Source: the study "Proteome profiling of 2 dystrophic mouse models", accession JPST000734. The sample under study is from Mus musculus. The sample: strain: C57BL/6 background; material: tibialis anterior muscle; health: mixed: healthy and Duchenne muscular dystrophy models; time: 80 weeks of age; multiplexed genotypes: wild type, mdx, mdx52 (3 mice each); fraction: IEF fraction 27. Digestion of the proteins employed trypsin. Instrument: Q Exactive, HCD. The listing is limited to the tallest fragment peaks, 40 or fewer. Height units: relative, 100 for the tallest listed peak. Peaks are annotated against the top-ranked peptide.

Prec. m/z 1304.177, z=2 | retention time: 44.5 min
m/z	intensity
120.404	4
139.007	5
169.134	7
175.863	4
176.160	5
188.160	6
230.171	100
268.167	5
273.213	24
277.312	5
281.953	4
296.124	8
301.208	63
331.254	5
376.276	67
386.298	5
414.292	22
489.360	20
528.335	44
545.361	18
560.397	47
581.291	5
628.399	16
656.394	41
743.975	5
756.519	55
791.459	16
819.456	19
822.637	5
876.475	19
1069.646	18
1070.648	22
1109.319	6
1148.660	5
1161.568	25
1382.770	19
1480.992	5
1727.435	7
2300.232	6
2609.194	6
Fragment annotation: 376.276 y1 +K[+229.1629] | 489.360 y2 +L | 560.397 y3 +A | 756.519 y5 +PV | 1069.646 y8 +PSE | 1382.770 y11 +PSE | 301.208 b1 +[+229.1629]-A | 414.292 b2 +L | 528.335 b3 +N | 656.394 b4 +Q | 819.456 b5 +Y | 876.475 b6 +G | 1161.568 b9-CH4SO | 273.213 a1 | 386.298 a2 | 628.399 a4 | 791.459 a5 | 268.167 internal PVA | 581.291 internal PSEPVA | 230.171 whole tag | 1070.648 y8 13C
Putative IDs:
#1 [+229.1629]-ALNQYGM[+15.9949]SDPSEPSEPVALK[+229.1629] (prob. 99%)
Modifications: a TMT 6/10/11-plex tag on the N-terminus, oxidation on M7 and a TMT 6/10/11-plex tag on K20; Formula: C108[13C]8H185N25[15N]2O38S; Monoisotopic mass: 2606.3304 Da; Explained intensity: 85%; Bonds covered: 12 of 19; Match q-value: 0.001; Observed mass: 2606.339 Da